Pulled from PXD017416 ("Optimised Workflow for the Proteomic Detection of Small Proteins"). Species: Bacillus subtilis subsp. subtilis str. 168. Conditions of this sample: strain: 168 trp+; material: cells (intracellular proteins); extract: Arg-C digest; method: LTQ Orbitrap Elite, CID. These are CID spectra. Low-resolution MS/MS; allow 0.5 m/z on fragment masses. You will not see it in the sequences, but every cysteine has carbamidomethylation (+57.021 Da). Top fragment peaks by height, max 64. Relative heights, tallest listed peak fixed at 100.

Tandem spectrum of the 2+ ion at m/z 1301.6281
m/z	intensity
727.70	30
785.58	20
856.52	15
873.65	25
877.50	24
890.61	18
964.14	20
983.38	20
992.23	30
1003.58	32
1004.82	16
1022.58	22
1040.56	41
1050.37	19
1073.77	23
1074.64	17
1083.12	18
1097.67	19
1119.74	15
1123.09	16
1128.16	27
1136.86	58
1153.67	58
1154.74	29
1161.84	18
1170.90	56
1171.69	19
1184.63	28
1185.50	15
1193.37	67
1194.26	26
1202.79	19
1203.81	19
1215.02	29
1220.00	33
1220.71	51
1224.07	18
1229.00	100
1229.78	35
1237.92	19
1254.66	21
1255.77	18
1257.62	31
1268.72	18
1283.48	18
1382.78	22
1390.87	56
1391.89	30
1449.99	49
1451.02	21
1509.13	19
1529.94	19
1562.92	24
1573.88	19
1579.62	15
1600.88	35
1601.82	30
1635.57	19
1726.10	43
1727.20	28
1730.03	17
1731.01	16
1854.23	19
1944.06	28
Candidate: FDEIDEKYLTQFAETLEKALAQ
Match confidence: near certain
Other possibilities: none found
Modifications: none
Calculated monoisotopic mass: 2601.2850 Da
Precursor error: -16.7 ppm
Protein: Protein YtsP (ytsP, O34553)
Organism: Bacillus subtilis
Order not shown by the fragments: F1-D2, E3-D5, T15-L16, E17-A19
Assigned peaks:
ion	m/z
y8	873.65
y10	1073.77
y11	1220.71
y13	1449.99
y14	1562.92
y15	1726.10
y16	1854.23
y17(2+)	992.23
y20(2+)	1170.90
b7	877.50
b8	1040.56
b9	1153.67
b10	1254.66
b11	1382.78
b12	1529.94
b13	1600.88
b14	1730.03
b16	1944.06
b19(2+)	1136.86
b20(2+)	1193.37
b21(2+)	1229.00
y11-18	1202.79
b8-18	1022.58
y8-17 or b14-18(2+)	856.52
y10 isotope	1074.64
b9 isotope	1154.74
b10 isotope	1255.77
y13 isotope	1451.02
b13 isotope	1601.82
y15 isotope	1727.20
b14 isotope	1731.01